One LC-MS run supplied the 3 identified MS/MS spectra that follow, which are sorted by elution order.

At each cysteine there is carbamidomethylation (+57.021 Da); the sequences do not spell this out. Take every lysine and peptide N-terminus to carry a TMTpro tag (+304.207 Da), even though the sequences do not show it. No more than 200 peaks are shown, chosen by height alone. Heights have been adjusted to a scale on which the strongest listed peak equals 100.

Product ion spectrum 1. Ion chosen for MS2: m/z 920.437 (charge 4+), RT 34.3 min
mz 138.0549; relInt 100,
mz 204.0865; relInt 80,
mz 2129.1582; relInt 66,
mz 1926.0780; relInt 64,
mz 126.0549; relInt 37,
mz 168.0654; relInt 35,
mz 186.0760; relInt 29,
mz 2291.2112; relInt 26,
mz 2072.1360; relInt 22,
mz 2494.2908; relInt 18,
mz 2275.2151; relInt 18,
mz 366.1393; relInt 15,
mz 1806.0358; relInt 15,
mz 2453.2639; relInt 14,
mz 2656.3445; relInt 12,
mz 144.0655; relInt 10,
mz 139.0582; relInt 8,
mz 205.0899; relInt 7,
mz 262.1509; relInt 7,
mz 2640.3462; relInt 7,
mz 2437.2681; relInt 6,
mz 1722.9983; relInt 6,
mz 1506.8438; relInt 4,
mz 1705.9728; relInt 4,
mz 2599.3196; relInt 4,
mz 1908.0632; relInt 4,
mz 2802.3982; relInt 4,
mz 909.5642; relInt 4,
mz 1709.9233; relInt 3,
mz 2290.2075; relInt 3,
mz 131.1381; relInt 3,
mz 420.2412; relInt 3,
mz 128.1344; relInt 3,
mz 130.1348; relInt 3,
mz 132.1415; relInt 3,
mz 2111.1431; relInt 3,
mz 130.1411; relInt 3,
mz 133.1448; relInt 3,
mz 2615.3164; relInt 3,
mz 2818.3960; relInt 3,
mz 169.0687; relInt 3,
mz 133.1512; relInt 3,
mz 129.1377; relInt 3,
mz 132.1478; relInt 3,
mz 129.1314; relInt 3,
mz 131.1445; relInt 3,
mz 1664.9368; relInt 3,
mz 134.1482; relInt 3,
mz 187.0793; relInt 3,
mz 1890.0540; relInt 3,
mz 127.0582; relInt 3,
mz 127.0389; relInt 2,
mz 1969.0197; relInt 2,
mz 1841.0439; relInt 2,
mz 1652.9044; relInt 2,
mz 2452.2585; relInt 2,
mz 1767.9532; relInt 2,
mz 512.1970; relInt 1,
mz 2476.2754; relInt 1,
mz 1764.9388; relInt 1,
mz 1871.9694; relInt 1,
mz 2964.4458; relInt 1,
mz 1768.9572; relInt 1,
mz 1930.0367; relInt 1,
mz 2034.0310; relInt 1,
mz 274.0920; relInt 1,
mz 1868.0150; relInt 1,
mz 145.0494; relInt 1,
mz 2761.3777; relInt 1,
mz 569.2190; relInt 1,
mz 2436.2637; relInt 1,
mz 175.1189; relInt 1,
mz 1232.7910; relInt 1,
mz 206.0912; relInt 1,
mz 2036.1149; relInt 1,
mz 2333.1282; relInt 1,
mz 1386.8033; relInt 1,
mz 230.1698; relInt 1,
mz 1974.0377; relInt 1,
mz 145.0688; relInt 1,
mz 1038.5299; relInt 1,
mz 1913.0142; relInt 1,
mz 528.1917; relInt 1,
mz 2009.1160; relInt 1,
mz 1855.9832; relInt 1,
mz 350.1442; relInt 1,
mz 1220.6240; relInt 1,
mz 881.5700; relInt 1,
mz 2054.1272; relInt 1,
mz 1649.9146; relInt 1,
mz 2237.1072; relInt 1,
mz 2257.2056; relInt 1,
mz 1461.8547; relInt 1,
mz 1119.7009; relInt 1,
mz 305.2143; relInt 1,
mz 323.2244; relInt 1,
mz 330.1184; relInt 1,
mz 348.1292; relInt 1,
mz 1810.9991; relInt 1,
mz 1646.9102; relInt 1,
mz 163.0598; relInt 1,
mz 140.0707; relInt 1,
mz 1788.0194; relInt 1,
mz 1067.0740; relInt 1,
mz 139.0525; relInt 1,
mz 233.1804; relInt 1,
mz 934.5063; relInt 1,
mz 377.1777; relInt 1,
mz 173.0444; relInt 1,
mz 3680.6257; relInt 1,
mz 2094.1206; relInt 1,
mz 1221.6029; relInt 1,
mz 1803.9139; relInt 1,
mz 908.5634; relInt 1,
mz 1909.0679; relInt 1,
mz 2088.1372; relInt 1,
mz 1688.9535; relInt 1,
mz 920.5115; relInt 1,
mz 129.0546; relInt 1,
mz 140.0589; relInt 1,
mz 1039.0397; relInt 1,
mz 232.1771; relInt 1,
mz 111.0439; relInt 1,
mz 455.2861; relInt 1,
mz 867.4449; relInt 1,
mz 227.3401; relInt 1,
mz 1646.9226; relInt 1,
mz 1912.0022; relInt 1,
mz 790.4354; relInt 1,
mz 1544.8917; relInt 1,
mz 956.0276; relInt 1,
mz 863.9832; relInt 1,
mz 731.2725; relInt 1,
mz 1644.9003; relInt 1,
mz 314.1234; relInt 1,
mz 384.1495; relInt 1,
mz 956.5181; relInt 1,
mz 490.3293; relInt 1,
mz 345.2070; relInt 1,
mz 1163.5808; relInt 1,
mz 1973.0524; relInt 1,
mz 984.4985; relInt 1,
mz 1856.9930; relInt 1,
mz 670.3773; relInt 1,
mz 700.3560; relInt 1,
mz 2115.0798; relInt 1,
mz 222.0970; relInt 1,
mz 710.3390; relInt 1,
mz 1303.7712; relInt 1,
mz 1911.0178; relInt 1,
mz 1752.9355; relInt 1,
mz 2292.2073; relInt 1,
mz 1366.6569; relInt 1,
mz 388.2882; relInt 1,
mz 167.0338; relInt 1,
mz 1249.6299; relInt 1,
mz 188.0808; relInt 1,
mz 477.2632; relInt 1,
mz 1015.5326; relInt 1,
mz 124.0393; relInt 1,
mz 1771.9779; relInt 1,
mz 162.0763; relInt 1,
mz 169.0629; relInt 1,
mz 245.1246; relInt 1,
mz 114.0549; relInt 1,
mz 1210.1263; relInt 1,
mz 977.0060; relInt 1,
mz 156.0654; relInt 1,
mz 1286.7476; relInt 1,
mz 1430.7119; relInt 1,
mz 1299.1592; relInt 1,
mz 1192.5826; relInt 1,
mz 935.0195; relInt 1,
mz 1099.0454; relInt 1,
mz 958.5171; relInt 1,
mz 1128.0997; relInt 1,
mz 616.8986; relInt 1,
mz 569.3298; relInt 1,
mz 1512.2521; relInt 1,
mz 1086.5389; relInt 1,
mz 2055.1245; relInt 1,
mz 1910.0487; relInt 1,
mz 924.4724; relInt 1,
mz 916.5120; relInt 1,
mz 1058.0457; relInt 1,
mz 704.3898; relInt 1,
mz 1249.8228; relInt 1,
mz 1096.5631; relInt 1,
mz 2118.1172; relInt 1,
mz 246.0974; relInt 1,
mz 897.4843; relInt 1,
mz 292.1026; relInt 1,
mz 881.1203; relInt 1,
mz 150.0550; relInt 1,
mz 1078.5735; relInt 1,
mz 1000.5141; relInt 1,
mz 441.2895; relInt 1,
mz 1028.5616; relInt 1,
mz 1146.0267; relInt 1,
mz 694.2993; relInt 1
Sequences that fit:
1. DGKPLLNDSR plus an N-glycan near 1956 Da; its composition is open: fairly high, 90%
Neutral mass: 3677.719 Da
Assigned peaks: 262.15 -> y2 | 420.24 -> b1 | 909.56 -> b3 | 138.05 -> oxonium HexNAc fragment | 144.07 -> oxonium HexNAc fragment | 168.07 -> oxonium HexNAc-2H2O | 186.08 -> oxonium HexNAc-H2O | 204.09 -> oxonium HexNAc | 366.14 -> oxonium HexHexNAc | 512.20 -> oxonium HexHexNAcFuc | 1723.00 -> Y0 | 1926.08 -> Y1 | 2072.14 -> Y1+Fuc | 2129.16 -> Y2 | 2275.22 -> Y2+Fuc | 2291.21 -> Y3 | 2453.26 -> Y4 | 2615.32 -> Y5 | 490.33 -> int GK | 305.21 -> cleaved tag | 128.13 -> reporter | 129.13 -> reporter | 129.14 -> reporter | 130.13 -> reporter | 130.14 -> reporter | 131.14 -> reporter | 131.14 -> reporter | 132.14 -> reporter | 132.15 -> reporter | 133.14 -> reporter | 133.15 -> reporter | 134.15 -> reporter | 139.06 -> oxonium HexNAc fragment isotope | 145.07 -> oxonium HexNAc fragment isotope | 169.07 -> oxonium HexNAc-2H2O isotope | 187.08 -> oxonium HexNAc-H2O isotope | 188.08 -> oxonium HexNAc-H2O 2nd isotope | 205.09 -> oxonium HexNAc isotope | 206.09 -> oxonium HexNAc 2nd isotope | 2292.21 -> Y3 isotope

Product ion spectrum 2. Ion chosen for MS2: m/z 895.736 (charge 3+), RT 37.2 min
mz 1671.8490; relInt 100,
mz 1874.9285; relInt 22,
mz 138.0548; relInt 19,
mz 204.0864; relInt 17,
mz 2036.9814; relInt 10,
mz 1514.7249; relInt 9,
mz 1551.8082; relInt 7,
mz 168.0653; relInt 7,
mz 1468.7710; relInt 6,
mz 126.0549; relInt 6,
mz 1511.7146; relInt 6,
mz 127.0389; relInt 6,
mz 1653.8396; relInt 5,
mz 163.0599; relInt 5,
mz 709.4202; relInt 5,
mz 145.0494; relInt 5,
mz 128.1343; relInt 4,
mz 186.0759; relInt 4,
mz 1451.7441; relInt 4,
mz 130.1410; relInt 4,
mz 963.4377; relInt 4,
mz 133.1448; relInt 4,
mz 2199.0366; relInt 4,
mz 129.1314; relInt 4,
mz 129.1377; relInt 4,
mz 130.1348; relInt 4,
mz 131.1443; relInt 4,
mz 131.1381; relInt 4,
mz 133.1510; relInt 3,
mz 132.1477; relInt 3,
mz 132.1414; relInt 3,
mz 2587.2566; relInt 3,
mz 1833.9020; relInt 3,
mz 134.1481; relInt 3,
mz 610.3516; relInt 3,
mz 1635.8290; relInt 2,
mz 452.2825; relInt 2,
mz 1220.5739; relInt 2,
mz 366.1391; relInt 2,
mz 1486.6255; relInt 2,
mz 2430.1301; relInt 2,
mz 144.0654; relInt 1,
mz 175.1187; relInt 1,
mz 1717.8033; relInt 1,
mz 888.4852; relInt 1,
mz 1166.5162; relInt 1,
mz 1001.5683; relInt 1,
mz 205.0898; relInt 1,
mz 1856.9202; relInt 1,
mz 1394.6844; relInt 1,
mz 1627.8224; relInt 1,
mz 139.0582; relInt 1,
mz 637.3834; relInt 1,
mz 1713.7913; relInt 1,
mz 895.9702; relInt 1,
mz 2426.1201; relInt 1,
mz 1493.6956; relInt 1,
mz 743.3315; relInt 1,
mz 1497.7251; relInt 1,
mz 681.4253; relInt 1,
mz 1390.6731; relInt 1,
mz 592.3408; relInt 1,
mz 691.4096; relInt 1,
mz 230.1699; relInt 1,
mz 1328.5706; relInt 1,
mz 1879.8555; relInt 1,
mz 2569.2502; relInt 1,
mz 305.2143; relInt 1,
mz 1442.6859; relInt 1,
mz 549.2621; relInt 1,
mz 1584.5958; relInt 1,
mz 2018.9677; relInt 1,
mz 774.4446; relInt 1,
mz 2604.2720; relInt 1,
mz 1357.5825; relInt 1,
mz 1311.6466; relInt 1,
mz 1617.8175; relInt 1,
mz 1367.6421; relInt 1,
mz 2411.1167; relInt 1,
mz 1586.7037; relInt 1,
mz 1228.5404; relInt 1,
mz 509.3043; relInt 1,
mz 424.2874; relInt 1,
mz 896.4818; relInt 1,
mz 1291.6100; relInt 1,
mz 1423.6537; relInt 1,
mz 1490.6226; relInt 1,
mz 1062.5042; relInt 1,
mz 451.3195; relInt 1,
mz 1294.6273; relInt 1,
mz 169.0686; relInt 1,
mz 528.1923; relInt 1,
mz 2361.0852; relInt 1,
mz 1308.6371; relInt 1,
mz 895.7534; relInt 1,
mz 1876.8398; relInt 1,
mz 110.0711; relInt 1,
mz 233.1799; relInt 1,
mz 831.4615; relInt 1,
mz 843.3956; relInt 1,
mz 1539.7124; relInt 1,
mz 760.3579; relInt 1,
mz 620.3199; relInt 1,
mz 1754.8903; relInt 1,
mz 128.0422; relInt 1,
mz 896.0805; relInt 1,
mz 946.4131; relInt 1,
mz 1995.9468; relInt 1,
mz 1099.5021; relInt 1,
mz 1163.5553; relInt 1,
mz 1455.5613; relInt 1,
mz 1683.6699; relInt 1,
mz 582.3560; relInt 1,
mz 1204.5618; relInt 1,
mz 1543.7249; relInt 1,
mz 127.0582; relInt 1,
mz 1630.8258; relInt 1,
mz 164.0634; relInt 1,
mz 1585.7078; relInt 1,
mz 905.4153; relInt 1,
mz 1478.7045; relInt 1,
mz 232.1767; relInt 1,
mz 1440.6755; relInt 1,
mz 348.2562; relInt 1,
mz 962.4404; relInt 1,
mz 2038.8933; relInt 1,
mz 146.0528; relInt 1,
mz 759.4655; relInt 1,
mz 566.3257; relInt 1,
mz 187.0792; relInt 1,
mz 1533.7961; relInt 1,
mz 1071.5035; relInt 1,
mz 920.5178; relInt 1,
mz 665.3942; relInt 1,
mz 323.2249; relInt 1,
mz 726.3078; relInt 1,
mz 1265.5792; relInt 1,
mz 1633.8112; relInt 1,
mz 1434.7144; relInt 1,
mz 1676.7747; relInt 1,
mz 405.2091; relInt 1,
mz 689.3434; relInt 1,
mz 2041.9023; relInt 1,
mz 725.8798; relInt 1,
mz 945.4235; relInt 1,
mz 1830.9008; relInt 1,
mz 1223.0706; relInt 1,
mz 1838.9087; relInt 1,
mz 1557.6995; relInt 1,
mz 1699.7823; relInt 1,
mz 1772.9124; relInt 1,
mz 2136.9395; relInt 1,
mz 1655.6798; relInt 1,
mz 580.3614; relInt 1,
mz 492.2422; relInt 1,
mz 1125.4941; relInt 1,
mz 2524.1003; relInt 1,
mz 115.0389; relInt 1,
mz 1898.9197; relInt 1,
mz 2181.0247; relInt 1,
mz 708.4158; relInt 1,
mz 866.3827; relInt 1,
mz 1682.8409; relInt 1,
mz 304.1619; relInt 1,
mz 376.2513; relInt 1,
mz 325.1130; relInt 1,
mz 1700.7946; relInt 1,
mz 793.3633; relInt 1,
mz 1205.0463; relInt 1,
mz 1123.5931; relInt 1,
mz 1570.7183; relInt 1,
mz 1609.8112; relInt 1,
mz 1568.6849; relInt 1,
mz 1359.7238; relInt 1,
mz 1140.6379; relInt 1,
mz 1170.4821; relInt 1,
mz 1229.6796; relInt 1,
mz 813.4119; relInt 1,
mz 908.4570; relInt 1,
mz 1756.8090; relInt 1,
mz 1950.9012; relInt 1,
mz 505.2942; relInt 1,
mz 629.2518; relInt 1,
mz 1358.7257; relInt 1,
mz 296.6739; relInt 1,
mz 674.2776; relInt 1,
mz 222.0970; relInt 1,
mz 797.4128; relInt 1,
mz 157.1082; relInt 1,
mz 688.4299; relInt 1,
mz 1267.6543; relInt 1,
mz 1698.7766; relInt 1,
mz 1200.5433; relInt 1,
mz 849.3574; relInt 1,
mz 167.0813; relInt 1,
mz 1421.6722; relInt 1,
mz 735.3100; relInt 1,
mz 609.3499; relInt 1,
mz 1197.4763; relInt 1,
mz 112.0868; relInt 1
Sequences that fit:
1. FGTVPN[Glycan:HexNAc2Hex5]GSTER: fairly high, 90%
Calculated monoisotopic mass: 2684.1871 Da
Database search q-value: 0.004
Neutral mass: 2684.186 Da
Assigned peaks: 175.12 -> y1 | 452.28 -> b1 | 610.35 -> b3 | 709.42 -> b4 | 157.11 -> y1-H2O | 681.43 -> a4 | 138.05 -> oxonium HexNAc fragment | 144.07 -> oxonium HexNAc fragment | 168.07 -> oxonium HexNAc-2H2O | 186.08 -> oxonium HexNAc-H2O | 204.09 -> oxonium HexNAc | 366.14 -> oxonium HexHexNAc | 1468.77 -> Y0 | 1671.85 -> Y1 | 1874.93 -> Y2 | 2036.98 -> Y3 | 2199.04 -> Y4 | 112.09 -> imm. R-NH3 | 305.21 -> cleaved tag | 128.13 -> reporter | 129.13 -> reporter | 129.14 -> reporter | 130.13 -> reporter | 130.14 -> reporter | 131.14 -> reporter | 131.14 -> reporter | 132.14 -> reporter | 132.15 -> reporter | 133.14 -> reporter | 133.15 -> reporter | 134.15 -> reporter | 139.06 -> oxonium HexNAc fragment isotope | 169.07 -> oxonium HexNAc-2H2O isotope | 187.08 -> oxonium HexNAc-H2O isotope | 205.09 -> oxonium HexNAc isotope

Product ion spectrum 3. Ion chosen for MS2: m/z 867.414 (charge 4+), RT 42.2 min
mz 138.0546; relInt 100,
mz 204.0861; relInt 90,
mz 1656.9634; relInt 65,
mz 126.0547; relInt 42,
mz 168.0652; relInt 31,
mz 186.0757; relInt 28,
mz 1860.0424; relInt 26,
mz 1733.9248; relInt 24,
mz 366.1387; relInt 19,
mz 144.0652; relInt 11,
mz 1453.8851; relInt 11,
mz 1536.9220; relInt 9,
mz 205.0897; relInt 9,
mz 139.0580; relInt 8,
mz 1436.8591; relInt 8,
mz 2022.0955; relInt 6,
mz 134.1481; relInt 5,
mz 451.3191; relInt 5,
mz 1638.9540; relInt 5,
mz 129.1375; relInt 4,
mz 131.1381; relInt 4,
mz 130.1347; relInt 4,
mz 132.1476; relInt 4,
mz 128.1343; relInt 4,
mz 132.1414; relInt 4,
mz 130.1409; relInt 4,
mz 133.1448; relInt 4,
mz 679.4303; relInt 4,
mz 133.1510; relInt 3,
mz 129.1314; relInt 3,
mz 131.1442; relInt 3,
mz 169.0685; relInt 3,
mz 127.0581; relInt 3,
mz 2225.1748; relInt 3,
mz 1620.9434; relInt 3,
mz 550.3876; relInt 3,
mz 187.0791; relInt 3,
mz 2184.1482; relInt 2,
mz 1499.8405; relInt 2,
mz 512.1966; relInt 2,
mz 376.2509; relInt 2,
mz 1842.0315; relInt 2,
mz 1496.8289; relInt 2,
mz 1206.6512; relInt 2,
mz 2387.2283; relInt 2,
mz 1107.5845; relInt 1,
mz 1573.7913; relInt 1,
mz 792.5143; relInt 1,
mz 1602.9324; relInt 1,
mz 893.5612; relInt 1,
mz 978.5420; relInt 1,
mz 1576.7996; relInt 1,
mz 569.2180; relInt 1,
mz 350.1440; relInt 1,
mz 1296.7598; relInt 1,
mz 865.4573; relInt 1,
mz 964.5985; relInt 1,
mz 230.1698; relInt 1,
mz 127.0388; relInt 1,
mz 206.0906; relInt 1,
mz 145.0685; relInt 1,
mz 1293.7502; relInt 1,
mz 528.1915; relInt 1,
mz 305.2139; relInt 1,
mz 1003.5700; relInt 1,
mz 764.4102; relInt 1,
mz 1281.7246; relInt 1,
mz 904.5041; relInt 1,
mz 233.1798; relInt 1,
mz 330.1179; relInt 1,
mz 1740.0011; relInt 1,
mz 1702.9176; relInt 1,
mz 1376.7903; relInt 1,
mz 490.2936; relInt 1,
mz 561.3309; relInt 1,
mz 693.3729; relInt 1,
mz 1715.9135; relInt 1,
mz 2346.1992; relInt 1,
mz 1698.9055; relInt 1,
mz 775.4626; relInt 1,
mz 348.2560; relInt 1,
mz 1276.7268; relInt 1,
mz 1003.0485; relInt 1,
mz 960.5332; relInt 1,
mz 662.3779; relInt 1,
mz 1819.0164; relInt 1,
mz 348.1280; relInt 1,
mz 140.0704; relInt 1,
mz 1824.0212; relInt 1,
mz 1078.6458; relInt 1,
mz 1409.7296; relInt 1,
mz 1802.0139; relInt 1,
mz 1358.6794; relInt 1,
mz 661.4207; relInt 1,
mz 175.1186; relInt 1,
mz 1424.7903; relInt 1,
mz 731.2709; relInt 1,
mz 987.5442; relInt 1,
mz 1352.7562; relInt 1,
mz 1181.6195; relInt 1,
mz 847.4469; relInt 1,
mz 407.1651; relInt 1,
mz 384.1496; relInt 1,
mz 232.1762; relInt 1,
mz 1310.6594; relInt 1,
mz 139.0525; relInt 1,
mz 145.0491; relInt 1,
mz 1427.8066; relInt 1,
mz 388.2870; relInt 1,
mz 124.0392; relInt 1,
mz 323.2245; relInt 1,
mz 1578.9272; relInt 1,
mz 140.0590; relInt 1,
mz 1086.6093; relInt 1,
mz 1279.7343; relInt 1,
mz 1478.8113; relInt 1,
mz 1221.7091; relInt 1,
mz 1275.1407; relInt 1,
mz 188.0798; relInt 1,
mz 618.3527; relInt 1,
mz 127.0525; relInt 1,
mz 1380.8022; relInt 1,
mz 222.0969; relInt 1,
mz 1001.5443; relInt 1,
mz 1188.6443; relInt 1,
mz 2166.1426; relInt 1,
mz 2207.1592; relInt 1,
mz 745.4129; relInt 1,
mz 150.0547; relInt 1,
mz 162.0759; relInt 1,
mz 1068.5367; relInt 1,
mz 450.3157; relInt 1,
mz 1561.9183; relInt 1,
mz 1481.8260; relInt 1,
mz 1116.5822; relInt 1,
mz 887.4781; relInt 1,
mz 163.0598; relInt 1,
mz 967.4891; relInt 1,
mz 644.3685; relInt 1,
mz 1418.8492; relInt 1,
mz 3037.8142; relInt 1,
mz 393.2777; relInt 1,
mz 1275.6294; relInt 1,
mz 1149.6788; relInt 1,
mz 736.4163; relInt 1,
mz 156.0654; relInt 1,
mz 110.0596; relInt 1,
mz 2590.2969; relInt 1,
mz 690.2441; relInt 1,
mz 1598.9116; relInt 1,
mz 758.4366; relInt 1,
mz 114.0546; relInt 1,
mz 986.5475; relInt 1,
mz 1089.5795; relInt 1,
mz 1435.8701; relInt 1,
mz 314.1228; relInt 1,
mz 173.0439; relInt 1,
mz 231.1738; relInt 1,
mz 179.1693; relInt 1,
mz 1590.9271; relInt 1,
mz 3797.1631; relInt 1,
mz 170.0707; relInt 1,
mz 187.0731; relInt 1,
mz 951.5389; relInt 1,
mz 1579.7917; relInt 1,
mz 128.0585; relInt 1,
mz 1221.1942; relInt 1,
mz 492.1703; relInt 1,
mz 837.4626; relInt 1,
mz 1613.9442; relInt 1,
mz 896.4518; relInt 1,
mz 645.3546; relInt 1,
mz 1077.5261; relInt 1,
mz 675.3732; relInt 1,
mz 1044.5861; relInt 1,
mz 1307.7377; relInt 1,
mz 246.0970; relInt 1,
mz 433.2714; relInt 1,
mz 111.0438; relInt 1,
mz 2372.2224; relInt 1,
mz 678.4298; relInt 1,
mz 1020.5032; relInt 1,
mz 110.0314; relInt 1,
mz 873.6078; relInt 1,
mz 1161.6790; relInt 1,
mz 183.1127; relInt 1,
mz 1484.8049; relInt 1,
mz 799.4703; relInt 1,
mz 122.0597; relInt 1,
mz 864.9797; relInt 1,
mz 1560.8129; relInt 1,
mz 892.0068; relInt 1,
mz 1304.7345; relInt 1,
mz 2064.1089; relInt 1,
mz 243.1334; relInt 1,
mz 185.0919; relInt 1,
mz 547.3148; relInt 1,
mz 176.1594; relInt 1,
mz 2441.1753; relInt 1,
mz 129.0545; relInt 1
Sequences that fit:
1. AN[Glycan:HexNAc6Hex4Fuc1]ATIEVK: fairly high, 90%
Calculated monoisotopic mass: 3465.6252 Da
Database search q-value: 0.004
Organism: Rattus norvegicus
Neutral mass: 3465.627 Da
Assigned peaks: 451.32 -> y1 | 550.39 -> y2 | 679.43 -> y3 | 792.51 -> y4 | 893.56 -> y5 | 376.25 -> b1 | 661.42 -> y3-H2O | 138.05 -> oxonium HexNAc fragment | 144.07 -> oxonium HexNAc fragment | 168.07 -> oxonium HexNAc-2H2O | 186.08 -> oxonium HexNAc-H2O | 204.09 -> oxonium HexNAc | 366.14 -> oxonium HexHexNAc | 512.20 -> oxonium HexHexNAcFuc | 1453.89 -> Y0 | 1656.96 -> Y1 | 1860.04 -> Y2 | 2022.10 -> Y3 | 2184.15 -> Y4 | 243.13 -> int IE | 305.21 -> cleaved tag | 128.13 -> reporter | 129.13 -> reporter | 129.14 -> reporter | 130.13 -> reporter | 130.14 -> reporter | 131.14 -> reporter | 131.14 -> reporter | 132.14 -> reporter | 132.15 -> reporter | 133.14 -> reporter | 133.15 -> reporter | 134.15 -> reporter | 139.06 -> oxonium HexNAc fragment isotope | 145.07 -> oxonium HexNAc fragment isotope | 169.07 -> oxonium HexNAc-2H2O isotope | 170.07 -> oxonium HexNAc-2H2O 2nd isotope | 187.08 -> oxonium HexNAc-H2O isotope | 205.09 -> oxonium HexNAc isotope | 206.09 -> oxonium HexNAc 2nd isotope

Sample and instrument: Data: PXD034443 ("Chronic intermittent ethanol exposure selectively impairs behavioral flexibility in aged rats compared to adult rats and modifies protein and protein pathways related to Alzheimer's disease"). Species of origin: Rattus norvegicus. Sample details: material: hippocampus; time: aged (70 weeks old at start); tmt mix: ethanol gavage and water gavage rats; fraction: 23. Digested with trypsin. MS/MS acquired on Q Exactive HF.